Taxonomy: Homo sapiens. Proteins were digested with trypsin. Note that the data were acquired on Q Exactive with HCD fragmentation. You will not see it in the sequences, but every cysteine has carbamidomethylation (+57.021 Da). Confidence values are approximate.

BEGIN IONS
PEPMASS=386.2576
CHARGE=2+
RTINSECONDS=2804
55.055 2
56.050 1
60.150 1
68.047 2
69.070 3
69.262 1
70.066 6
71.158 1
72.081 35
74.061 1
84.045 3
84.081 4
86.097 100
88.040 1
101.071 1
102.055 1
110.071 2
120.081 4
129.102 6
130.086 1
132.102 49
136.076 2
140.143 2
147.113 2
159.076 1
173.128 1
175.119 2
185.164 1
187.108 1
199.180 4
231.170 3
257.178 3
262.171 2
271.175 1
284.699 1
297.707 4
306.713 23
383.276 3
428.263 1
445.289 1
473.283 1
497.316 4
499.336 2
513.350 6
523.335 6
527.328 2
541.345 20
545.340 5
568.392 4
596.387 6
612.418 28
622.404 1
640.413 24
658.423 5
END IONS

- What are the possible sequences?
  LLRGTVI
Confidence: good, 95%
Other possibilities: -

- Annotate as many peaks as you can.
  immonium L/I 86.097
y1 132.102
immonium V 72.081
a6 612.418
b6 640.413
b5 541.345
a5 513.350
b5-H2O 523.335
y5 545.340
y6 658.423
a2 199.180
y2 231.170
b3 383.276
y5-H2O 527.328
b5-H2O++ 262.171
b5++ 271.175
b6-H2O 622.404
immonium T 74.061
GT internal 159.076
LRGT internal 428.263

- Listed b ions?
  b3, b5 and b6.

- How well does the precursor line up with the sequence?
  m/z calculated: 386.2580. Resulting error: -1.0 ppm.

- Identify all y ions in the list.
  y1, y2, y5 and y6.